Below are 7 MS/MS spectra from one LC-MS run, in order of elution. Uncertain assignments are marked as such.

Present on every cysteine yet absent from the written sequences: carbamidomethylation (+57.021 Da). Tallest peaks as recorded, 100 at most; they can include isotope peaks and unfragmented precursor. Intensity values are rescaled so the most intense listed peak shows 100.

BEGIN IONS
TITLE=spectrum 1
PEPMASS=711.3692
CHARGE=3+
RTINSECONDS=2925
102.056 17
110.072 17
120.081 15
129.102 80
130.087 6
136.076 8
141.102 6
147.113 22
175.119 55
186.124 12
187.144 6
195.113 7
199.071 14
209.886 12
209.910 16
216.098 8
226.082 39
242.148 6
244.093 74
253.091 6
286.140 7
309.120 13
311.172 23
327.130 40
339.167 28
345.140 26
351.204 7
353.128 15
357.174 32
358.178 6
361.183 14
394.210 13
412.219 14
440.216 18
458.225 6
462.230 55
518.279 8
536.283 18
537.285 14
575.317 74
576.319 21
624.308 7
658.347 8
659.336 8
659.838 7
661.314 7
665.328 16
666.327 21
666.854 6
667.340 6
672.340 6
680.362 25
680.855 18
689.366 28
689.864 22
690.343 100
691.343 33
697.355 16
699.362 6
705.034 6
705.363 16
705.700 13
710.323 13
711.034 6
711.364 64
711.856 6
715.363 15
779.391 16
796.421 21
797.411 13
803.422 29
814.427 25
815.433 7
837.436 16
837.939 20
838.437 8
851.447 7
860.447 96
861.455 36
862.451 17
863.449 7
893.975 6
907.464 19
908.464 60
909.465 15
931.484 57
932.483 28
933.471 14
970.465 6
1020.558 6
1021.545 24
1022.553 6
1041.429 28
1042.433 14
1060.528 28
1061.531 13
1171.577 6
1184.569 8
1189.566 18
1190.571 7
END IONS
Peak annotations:
- 175.12: y1
- 361.18: y3
- 462.23: y4
- 575.32: y5
- 690.34: y6
- 803.42: y7
- 860.45: y8
- 931.48: y9
- 1060.53: y10
- 1189.57: y11
- 659.34: y12++
- 837.44: y15++
- 893.98: y16++
- 244.09: b2
- 345.14: b3
- 458.23: b4
- 715.36: b6
- 814.43: b7
- 536.28: b9++
- 672.34: y6-H2O
- 226.08: b2-H2O
- 327.13: b3-H2O
- 440.22: b4-H2O
- 697.36: b6-H2O
- 796.42: b7-H2O
- 797.41: b7-NH3
- 970.47: b18-NH3++
- 102.06: a1
- 216.10: a2
- 705.03: prec-H2O+++
- 705.36: prec-NH3+++
- 711.03: prec+++
- 242.15: int AGL
- 286.14: int GLD
- 357.17: int AGLD
- 358.18: int AGLD 13C
- 576.32: y5 13C
- 659.84: y12++ 13C
- 691.34: y6 13C
- 705.70: prec-NH3+++ 13C
- 711.36: prec+++ 13C
- 815.43: b7 13C
- 837.94: y15++ 13C
- 838.44: y15++ 13C2
- 861.46: y8 13C
- 862.45: y8 13C2
- 863.45: y8 13C3
- 932.48: y9 13C
- 1061.53: y10 13C
- 1190.57: y11 13C
Rank 1: ENTIKEVKEEAGLDITADR isolated at M+1, secure, 99%

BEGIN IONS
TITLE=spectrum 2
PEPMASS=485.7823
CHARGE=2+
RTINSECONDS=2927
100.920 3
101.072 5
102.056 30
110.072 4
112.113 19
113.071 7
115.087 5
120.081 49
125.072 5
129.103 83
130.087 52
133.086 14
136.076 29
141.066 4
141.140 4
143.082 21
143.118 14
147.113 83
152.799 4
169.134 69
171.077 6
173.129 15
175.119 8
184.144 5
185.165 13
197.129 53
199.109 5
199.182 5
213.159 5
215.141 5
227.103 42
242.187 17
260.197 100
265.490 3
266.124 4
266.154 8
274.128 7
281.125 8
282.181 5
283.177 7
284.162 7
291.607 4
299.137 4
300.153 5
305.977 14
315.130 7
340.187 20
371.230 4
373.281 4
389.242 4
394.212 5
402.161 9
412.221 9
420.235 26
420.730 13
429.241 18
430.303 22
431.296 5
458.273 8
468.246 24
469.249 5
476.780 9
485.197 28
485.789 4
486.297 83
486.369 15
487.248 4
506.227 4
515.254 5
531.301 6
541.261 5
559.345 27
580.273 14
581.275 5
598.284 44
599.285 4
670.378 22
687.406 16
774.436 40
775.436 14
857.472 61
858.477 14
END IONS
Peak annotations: no assignments
Rank 1: unidentified

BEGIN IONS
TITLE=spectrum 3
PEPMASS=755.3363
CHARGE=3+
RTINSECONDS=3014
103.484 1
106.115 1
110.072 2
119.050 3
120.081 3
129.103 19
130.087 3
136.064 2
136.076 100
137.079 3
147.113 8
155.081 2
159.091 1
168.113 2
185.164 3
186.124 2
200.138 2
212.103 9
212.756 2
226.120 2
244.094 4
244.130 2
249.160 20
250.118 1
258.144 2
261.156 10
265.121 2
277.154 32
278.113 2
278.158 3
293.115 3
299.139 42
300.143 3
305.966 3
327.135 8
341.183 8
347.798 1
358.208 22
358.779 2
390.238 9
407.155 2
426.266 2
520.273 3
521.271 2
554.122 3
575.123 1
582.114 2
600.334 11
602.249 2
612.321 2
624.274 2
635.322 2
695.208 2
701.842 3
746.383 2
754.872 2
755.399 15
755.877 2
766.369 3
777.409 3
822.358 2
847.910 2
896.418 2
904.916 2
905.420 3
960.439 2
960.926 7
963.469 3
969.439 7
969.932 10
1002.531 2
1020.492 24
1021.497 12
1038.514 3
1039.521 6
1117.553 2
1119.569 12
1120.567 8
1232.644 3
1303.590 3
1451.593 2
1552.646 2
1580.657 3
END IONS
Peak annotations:
- 147.11: y1
- 261.16: y2
- 358.21: y3
- 635.32: y5
- 1117.55: y8
- 701.84: y11++
- 766.37: y12++
- 904.92: y14++
- 969.44: y15++
- 327.14: b2
- 129.10: y1-H2O
- 130.09: y1-NH3
- 244.13: y2-NH3
- 341.18: y3-NH3
- 960.44: y15-H2O++
- 960.93: y15-NH3++
- 299.14: a2
- 212.10: int PN
- 244.09: int EN
- 250.12: int NY-CO
- 265.12: int YE-CO
- 278.11: int NY
- 293.12: int YE
- 407.16: int YEN
- 136.08: Y immonium
- 137.08: Y immonium 13C
- 300.14: a2 13C
- 905.42: y14++ 13C
- 969.93: y15++ 13C
Rank 1: YYENYQ(+0.98)VADRYYNYPNK, probable, 85%; or YYEN(+0.98)YQVADRYYNYPNK, outside chance, 15%
These differ only in where the modification sits.

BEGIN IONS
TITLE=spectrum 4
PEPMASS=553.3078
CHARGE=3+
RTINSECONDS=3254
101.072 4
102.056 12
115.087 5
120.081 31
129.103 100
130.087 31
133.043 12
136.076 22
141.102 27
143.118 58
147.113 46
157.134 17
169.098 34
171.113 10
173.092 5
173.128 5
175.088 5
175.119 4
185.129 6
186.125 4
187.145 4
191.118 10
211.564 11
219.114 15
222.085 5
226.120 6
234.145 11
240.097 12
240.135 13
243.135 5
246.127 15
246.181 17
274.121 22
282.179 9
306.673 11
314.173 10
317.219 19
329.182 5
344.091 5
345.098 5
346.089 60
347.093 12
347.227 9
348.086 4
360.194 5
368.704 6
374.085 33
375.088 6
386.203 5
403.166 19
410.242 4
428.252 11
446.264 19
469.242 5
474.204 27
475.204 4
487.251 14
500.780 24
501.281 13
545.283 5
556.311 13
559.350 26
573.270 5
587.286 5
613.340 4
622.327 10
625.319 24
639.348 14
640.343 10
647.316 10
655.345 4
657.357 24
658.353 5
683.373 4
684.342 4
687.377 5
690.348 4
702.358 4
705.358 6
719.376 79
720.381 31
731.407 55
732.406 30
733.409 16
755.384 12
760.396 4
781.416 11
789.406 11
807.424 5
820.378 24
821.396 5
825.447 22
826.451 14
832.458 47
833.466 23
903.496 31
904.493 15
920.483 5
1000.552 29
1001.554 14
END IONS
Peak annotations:
- 147.11: y1
- 246.18: y2
- 317.22: y3
- 446.26: y4
- 559.35: y5
- 719.38: y6
- 360.19: y6++
- 832.46: y7
- 903.50: y8
- 1000.55: y9
- 500.78: y9++
- 171.11: b2
- 428.25: b4
- 556.31: b5
- 657.36: b6
- 329.18: b6++
- 825.45: b8
- 129.10: y1-H2O
- 130.09: y1-NH3
- 282.18: b3-NH3
- 141.10: b3-H2O++
- 410.24: b4-H2O
- 639.35: b6-H2O
- 368.70: b7-H2O++
- 143.12: a2
- 314.17: int LEA
- 386.20: int KEQ
- 403.17: int CLE
- 474.20: int CLEA
- 487.25: int KEQT
- 684.34: int PAICLE
- 101.07: Q immonium
- 102.06: E immonium
- 133.04: C(cam) immonium
- 475.20: int CLEA 13C
- 501.28: y9++ 13C
- 720.38: y6 13C
- 826.45: b8 13C
- 833.47: y7 13C
- 904.49: y8 13C
- 1001.55: y9 13C
Rank 1: GIKEQTPAICLEAVK isolated at M+1, secure, 99%

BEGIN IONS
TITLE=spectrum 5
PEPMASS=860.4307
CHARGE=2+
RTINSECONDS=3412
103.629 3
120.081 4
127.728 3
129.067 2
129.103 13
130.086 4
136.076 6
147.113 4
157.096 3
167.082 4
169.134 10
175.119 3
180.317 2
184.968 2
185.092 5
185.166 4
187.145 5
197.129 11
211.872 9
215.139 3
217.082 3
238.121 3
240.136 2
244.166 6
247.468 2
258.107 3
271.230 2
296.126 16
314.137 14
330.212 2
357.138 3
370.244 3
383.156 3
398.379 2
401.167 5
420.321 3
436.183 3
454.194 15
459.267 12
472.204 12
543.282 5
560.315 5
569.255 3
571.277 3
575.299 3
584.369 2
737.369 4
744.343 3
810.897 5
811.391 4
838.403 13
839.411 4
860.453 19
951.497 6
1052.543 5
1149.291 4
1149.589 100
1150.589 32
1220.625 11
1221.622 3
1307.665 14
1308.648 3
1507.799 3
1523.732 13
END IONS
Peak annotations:
- 175.12: y1
- 459.27: y4
- 737.37: y6
- 838.40: y7
- 951.50: y8
- 1052.54: y9
- 1149.59: y10
- 575.30: y10++
- 1220.63: y11
- 1307.67: y12
- 1523.73: y14
- 810.90: y15++
- 197.13: b2
- 571.28: b6
- 169.13: a2
- 543.28: a6
- 157.10: int PS-CO
- 167.08: int PS-H2O
- 185.09: int PS
- 187.15: int TL-CO
- 215.14: int TL
- 217.08: int SE
- 296.13: int PSE-H2O
- 314.14: int PSE
- 401.17: int PSES
- 472.20: int PSESA
- 569.26: int PSESAP
- 136.08: Y immonium
- 811.39: y15++ 13C
- 839.41: y7 13C
- 1150.59: y10 13C
- 1221.62: y11 13C
Rank 1: VPSESAPTLTYN(+0.98)NIGR, probable, 95%

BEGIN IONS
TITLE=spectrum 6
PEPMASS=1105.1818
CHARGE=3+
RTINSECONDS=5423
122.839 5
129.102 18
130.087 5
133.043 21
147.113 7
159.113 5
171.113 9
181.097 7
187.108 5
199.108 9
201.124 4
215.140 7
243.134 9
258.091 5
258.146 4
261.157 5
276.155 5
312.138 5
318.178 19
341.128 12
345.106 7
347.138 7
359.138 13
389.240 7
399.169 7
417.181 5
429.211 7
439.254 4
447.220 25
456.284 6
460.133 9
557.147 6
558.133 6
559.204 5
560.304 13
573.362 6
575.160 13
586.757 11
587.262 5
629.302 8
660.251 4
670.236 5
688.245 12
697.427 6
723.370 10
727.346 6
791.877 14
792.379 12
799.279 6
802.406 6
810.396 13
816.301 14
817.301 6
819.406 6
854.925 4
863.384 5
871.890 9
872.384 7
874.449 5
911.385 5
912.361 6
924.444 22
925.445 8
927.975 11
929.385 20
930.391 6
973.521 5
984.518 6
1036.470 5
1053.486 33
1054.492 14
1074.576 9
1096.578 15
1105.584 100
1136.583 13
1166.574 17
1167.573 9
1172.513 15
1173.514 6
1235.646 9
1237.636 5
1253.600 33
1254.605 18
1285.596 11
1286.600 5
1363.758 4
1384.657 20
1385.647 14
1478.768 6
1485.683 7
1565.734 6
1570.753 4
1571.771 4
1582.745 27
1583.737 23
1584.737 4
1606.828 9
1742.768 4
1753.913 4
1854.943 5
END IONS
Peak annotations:
- 147.11: y1
- 261.16: y2
- 318.18: y3
- 447.22: y4
- 560.30: y5
- 723.37: y6
- 810.40: y7
- 924.44: y8
- 1053.49: y9
- 1166.57: y10
- 1253.60: y11
- 1485.68: y13
- 1582.75: y14
- 791.88: y14++
- 1742.77: y15
- 871.89: y15++
- 345.11: b3
- 460.13: b4
- 575.16: b5
- 688.25: b6
- 816.30: b7
- 929.39: b8
- 1172.51: b10
- 586.76: b10++
- 1285.60: b11
- 1384.66: b12
- 1570.75: b14
- 129.10: y1-H2O
- 130.09: y1-NH3
- 429.21: y4-H2O
- 1036.47: y9-NH3
- 1565.73: y14-NH3
- 863.38: y15-NH3++
- 557.15: b5-H2O
- 558.13: b5-NH3
- 670.24: b6-H2O
- 799.28: b7-NH3
- 911.39: b8-H2O
- 912.36: b8-NH3
- 727.35: b13-H2O++
- 660.25: a6
- 159.11: int VS-CO
- 171.11: int PT-CO
- 181.10: int PT-H2O
- 187.11: int VS
- 199.11: int PT
- 201.12: int SI
- 215.14: int IE-CO
- 243.13: int IE
- 258.09: int CP
- 341.13: int CPT-H2O
- 347.14: int SVC
- 359.14: int CPT
- 417.18: int PTMS
- 456.28: int KDIV
- 133.04: C(cam) immonium
- 587.26: b10++ 13C
- 792.38: y14++ 13C
- 817.30: b7 13C
- 925.45: y8 13C
- 930.39: b8 13C
- 1054.49: y9 13C
- 1167.57: y10 13C
- 1173.51: b10 13C
- 1254.61: y11 13C
- 1286.60: b11 13C
- 1583.74: y14 13C
- 1584.74: y14 13C2
Rank 1: N(+0.98)DNDDIQIKDIVSVCPTMSIENSYIEGNK isolated at M+1, uncertain, 55%; or NDN(+0.98)DDIQIKDIVSVCPTMSIENSYIEGNK isolated at M+1, outside chance, 30%

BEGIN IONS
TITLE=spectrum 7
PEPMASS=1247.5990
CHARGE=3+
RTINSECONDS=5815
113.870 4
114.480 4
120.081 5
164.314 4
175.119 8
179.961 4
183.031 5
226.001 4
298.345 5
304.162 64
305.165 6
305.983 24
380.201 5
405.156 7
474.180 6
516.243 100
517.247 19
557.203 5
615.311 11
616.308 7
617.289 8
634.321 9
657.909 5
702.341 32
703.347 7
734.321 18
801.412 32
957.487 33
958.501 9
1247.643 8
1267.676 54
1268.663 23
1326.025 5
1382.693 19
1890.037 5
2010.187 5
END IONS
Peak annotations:
- 175.12: y1
- 304.16: y2
- 516.24: y4
- 615.31: y5
- 702.34: y6
- 801.41: y7
- 1267.68: y12
- 1382.69: y13
- 634.32: b6
- 617.29: b6-NH3
- 734.32: int PFCTID
- 120.08: F immonium
- 305.17: y2 13C
- 517.25: y4 13C
- 703.35: y6 13C
Rank 1: STLFNAITQAGAESANYPFCTIDPNVGVVSVPDER isolated at M+1, uncertain, 55%; or STLFNAITQAGAESAN(+0.98)YPFCTIDPNVGVVSVPDER, outside chance, 25%; or STLFNAITQ(+0.98)AGAESANYPFCTIDPNVGVVSVPDER, outside chance, 5%
Either deamidation, or the instrument picked a heavier isotope.

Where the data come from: Sample source (organism): Clostridioides difficile 630. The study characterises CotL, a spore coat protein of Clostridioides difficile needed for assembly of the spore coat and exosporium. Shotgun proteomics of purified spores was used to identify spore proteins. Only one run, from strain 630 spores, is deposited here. Experimental condition: strain: 630; material: spores; extract: total spore proteins, urea 8 M. Cleaved with trypsin. How were the spectra acquired? On Q Exactive HF, using HCD.